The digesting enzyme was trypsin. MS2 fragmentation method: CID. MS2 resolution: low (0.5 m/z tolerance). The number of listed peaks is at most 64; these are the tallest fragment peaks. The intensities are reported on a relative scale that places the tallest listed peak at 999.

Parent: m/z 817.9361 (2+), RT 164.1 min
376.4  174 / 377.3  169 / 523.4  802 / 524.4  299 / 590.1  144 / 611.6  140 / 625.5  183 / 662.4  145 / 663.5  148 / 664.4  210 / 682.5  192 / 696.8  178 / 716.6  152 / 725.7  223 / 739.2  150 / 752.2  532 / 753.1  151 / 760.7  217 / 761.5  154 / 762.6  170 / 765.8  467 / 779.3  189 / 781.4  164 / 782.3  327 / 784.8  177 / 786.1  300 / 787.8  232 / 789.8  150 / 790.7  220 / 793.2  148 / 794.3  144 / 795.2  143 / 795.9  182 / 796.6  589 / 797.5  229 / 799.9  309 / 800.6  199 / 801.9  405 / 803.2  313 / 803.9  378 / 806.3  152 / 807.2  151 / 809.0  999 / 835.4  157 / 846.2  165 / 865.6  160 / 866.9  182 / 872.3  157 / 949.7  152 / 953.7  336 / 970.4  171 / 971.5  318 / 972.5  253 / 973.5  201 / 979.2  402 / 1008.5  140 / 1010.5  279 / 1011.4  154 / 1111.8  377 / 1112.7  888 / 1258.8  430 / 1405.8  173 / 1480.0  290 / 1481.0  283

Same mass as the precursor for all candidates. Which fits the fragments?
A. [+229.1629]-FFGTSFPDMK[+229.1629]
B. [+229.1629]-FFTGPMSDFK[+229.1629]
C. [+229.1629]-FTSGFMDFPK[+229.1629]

B, i.e. [+229.1629]-FFTGPMSDFK[+229.1629].

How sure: 99%
Ion assignments: y1 (376.4), y2 (523.4), b3 (625.5), b4-H2O (664.4), b4 (682.5), y4 (725.7), p-H2O^2+ (809.0), y6 (953.7), y7 (1010.5), y7 isotope (1011.4), y8 (1111.8), b8 (1112.7), y9 (1258.8)